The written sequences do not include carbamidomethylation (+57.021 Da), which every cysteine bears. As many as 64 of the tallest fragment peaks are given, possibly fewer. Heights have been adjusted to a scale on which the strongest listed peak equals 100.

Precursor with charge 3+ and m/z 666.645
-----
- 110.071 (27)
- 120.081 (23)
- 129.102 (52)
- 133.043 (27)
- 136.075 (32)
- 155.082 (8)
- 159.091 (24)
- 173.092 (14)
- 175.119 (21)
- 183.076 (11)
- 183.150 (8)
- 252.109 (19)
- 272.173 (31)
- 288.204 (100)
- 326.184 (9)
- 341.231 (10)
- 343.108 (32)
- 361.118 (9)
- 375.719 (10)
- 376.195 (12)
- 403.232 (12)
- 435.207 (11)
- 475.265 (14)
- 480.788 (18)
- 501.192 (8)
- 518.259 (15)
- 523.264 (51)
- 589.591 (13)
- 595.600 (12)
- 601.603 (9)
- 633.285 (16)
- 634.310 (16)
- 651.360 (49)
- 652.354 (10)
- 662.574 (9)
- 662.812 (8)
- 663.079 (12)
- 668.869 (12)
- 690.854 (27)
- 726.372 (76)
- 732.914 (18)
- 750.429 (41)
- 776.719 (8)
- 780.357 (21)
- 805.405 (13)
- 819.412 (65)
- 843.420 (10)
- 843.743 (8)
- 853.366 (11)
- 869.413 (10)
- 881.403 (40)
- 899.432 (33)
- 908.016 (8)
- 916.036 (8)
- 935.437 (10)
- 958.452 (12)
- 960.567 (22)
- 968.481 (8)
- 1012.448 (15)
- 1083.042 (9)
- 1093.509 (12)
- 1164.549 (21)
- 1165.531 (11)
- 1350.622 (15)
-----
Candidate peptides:
- EACWALRVMTFDDDIR 99%
Modifications: only the fixed ones
Theoretical neutral mass: 1996.9135 Da
Explained intensity: 50%
Bonds covered: 13 of 15
From protein: Armadillo repeat-containing protein 6 (ARMC6, Q6NXE6)
Residues whose order the peaks leave open: E1-A2, R7-V8
Ions assigned:
-----
- 110.071 (27) "unassigned"
- 120.081 (23) "Imm-F"
- 129.102 (52) "unassigned"
- 133.043 (27) "Imm-C(cam)"
- 136.075 (32) "unassigned"
- 155.082 (8) "unassigned"
- 159.091 (24) "Imm-W"
- 173.092 (14) "a2"
- 175.119 (21) "y1"
- 183.076 (11) "b2-H2O"
- 183.150 (8) "unassigned"
- 252.109 (19) "unassigned"
- 272.173 (31) "unassigned"
- 288.204 (100) "y2"
- 326.184 (9) "unassigned"
- 341.231 (10) "internal ALR"
- 343.108 (32) "b3-H2O"
- 361.118 (9) "b3"
- 375.719 (10) "unassigned"
- 376.195 (12) "unassigned"
- 403.232 (12) "y3"
- 435.207 (11) "b7-H2O 2+"
- 475.265 (14) "unassigned"
- 480.788 (18) "unassigned"
- 501.192 (8) "unassigned"
- 518.259 (15) "y4"
- 523.264 (51) "unassigned"
- 589.591 (13) "unassigned"
- 595.600 (12) "unassigned"
- 601.603 (9) "unassigned"
- 633.285 (16) "y5"
- 634.310 (16) "y10 2+"
- 651.360 (49) "unassigned"
- 652.354 (10) "unassigned"
- 662.574 (9) "unassigned"
- 662.812 (8) "unassigned"
- 663.079 (12) "unassigned"
- 668.869 (12) "unassigned"
- 690.854 (27) "y11 2+"
- 726.372 (76) "y12 2+"
- 732.914 (18) "unassigned"
- 750.429 (41) "unassigned"
- 776.719 (8) "unassigned"
- 780.357 (21) "y6"
- 805.405 (13) "unassigned"
- 819.412 (65) "y13 2+"
- 843.420 (10) "unassigned"
- 843.743 (8) "unassigned"
- 853.366 (11) "unassigned"
- 869.413 (10) "b7-H2O"
- 881.403 (40) "y7"
- 899.432 (33) "y14 2+"
- 908.016 (8) "unassigned"
- 916.036 (8) "unassigned"
- 935.437 (10) "unassigned"
- 958.452 (12) "unassigned"
- 960.567 (22) "unassigned"
- 968.481 (8) "b8-H2O"
- 1012.448 (15) "y8"
- 1083.042 (9) "unassigned"
- 1093.509 (12) "y9-H2O"
- 1164.549 (21) "unassigned"
- 1165.531 (11) "unassigned"
- 1350.622 (15) "unassigned"
-----

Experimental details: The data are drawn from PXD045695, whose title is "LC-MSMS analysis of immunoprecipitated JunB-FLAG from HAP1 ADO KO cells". Organism: Homo sapiens. Digested with trypsin. Fragmentation was carried out by HCD, with Orbitrap Eclipse as the instrument.